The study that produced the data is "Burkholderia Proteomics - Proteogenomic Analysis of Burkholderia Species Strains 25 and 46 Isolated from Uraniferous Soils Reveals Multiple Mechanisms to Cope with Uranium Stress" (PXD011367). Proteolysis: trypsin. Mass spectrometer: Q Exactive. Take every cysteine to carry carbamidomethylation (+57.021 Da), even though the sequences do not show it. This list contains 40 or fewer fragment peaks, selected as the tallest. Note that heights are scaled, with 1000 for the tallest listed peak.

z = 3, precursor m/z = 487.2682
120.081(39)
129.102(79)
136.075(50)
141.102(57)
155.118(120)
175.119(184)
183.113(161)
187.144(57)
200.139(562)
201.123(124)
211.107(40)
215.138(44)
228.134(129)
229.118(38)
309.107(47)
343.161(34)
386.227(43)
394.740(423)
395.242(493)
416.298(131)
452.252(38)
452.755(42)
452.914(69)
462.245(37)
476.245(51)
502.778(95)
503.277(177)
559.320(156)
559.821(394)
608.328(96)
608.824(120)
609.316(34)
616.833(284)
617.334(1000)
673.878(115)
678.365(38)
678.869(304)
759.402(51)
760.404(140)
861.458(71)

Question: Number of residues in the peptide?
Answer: Length: 12 residues.

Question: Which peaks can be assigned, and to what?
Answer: 175.119 y1, 200.139 a2, 211.107 b2-NH3, 228.134 b2, 343.161 b3, 386.227 y6-NH3(2+), 394.740 y6(2+), 416.298 y3, 452.252 y7(2+), 452.755 y7(2+) 13C, 502.778 y8(2+), 559.320 y9(2+), 616.833 y10(2+)

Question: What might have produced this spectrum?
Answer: NLDITDTRDKLR
Match confidence: 0.99